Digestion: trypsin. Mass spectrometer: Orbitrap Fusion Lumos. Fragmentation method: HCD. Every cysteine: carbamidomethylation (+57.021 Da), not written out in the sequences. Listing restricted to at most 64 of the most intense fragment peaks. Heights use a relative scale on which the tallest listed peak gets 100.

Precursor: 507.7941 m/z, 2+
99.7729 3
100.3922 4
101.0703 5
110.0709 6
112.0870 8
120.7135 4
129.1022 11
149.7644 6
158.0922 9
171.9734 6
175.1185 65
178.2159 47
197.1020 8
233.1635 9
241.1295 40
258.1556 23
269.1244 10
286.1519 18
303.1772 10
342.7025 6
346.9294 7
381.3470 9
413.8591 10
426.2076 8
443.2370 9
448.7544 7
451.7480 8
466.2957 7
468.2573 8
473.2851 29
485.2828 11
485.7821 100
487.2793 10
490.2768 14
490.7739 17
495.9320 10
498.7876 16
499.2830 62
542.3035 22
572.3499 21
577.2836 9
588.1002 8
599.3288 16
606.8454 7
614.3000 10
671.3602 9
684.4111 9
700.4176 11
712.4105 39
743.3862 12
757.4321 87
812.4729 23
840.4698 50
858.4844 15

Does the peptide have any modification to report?
Nope.

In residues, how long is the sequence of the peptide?
9 amino acid residues.

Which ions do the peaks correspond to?
mz,ion
175.1185,y1 +R
303.1772,y2 +Q
473.2851,y4 +GL
572.3499,y5 +V
700.4176,y6 +Q
757.4321,y7 +G
258.1556,b2 +TR
443.2370,b4 +GQ
542.3035,b5 +V
599.3288,b6 +G
712.4105,b7 +L
840.4698,b8 +Q
158.0922,y1-NH3
286.1519,y2-NH3
448.7544,y8-NH3²⁺
241.1295,b2-NH3
426.2076,b4-NH3
684.4111,a7
812.4729,a8
498.7876,precursor-H2O²⁺
499.2830,precursor-NH3²⁺
101.0703,imm Q
112.0870,imm R-NH3

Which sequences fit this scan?
TRGQVGLQR (0.99)

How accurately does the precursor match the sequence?
Compared with the calculated m/z (507.7938), the error amounts to +0.6 ppm.

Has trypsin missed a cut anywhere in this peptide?
It contains 1, located after R2.

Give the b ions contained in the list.
b2, b4, b5, b6, b7 and b8.